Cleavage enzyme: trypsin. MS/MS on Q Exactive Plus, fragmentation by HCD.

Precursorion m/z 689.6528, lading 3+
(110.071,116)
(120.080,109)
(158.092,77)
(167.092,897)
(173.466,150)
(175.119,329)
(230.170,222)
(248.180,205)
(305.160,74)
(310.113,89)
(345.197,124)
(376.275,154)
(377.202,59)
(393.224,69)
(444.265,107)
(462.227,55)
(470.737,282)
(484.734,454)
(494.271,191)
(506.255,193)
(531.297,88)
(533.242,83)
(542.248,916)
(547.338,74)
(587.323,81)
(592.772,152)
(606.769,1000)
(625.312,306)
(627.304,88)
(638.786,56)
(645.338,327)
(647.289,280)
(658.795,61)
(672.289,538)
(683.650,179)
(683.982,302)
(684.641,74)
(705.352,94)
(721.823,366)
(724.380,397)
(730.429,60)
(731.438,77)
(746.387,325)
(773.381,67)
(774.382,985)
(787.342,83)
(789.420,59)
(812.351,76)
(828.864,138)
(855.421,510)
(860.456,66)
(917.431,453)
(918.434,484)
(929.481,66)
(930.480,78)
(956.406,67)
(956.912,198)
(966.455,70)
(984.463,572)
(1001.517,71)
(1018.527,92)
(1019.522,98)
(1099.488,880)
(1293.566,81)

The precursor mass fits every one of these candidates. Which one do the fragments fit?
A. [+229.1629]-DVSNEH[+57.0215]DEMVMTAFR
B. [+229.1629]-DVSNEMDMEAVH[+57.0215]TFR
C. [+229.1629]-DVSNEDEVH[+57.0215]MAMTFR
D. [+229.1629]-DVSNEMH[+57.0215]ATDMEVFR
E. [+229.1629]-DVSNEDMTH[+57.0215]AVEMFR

Choose A, [+229.1629]-DVSNEH[+57.0215]DEMVMTAFR. b and y ions matched: 22 for A, 9 for B, 11 for C, 11 for D and 9 for E.

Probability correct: 0.90
Identified fragments: y1 = 175.119, y3 = 393.224, y4 = 494.271, y5 = 625.312, y6 = 724.380, y7 = 855.421, y8 = 984.463, y9 = 1099.488, y10 = 1293.566, y10++ = 647.289, y13++ = 812.351, b1 = 345.197, b2 = 444.265, b3 = 531.297, b4 = 645.338, b5 = 774.382, b6++ = 484.734, b7++ = 542.248, b8++ = 606.769, b9++ = 672.289, b10++ = 721.823, b11++ = 787.342, y1-NH3 = 158.092, y2-NH3 = 305.160, y8-H2O = 966.455, b7-H2O++ = 533.242, b12-H2O++ = 828.864, a5 = 746.387, parent-H2O+++ = 683.650, parent-NH3+++ = 683.982, int. H[+57.0215]D = 310.113, H immonium = 110.071, F immonium = 120.080, whole tag = 230.170